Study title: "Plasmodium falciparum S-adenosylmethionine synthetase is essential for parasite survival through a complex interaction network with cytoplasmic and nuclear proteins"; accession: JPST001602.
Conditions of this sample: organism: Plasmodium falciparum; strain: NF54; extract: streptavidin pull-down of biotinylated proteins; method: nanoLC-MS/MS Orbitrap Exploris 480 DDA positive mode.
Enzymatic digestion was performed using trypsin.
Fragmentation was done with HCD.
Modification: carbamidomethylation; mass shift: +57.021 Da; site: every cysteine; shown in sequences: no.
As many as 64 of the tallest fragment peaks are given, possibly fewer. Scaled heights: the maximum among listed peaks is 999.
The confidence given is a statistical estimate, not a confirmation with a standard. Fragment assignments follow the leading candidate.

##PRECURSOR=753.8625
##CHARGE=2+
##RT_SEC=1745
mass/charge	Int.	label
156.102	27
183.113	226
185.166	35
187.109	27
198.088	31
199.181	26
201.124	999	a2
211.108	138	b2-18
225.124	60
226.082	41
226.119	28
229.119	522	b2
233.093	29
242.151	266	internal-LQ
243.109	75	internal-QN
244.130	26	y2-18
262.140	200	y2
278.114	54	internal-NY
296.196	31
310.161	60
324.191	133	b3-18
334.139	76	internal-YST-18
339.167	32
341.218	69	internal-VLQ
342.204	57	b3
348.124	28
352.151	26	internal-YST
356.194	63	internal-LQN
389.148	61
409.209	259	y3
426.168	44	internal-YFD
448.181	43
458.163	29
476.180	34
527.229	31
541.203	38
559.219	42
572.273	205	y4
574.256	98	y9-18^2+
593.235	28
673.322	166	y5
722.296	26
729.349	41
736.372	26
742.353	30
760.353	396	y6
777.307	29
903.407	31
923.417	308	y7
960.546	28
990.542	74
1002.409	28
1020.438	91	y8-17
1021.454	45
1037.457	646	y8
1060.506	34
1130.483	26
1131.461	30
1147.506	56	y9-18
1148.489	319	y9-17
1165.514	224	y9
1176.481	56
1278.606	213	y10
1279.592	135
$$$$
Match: EVLQNYSTYFDK
Estimated probability: 99%
Matched intensity: 78% | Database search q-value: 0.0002 | Neutral mass: 1505.710 Da